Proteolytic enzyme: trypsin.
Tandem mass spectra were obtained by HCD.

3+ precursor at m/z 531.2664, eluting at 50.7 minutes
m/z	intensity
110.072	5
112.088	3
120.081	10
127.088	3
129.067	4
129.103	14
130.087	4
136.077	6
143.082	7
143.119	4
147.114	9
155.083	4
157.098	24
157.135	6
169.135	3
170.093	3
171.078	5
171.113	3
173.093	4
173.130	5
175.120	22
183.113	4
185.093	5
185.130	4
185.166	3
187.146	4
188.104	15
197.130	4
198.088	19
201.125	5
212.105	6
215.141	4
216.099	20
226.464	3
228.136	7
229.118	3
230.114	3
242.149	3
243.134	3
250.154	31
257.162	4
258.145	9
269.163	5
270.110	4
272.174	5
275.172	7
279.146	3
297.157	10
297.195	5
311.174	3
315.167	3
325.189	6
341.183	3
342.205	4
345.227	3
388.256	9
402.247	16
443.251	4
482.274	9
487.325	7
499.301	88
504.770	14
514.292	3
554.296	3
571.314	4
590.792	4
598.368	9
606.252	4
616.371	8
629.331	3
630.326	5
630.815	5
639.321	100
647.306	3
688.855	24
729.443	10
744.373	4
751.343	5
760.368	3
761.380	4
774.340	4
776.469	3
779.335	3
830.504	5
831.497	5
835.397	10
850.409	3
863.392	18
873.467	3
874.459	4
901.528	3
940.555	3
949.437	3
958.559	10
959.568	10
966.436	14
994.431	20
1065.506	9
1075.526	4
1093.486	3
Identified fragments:
175.120: y1 +R
345.227: y3 +GI
402.247: y4 +G
499.301: y5 +P
250.154: y5^2+
598.368: y6 +V
590.792: y12^2+
639.321: y13^2+ +P
688.855: y14^2+ +V
216.099: b2 +NT
315.167: b3 +V
606.252: b6 +PGD(na)
863.392: b9 +VSA
994.431: b10 +M
482.274: y5-NH3
198.088: b2-H2O
297.157: b3-H2O
774.340: b8-H2O
188.104: a2
835.397: a9
966.436: a10
127.088: PG-CO internal
143.119: GI-CO internal
155.083: PG internal
169.135: VP-CO internal
171.113: GI internal
173.130: TV-CO internal
183.113: TV-H2O internal
197.130: VP internal
201.125: TV internal
212.105: PGG internal
228.136: GGI internal
258.145: VSA internal
311.174: VPGG internal
325.189: PGGI internal
112.088: imm. R-NH3
Interpretation: NTVPGDVSAMVPGGIR and a sodium ion in place of a proton (+21.982 Da), position not fixed by the fragments
Confidence: highly likely
Precursor neutral mass: 1590.777 Da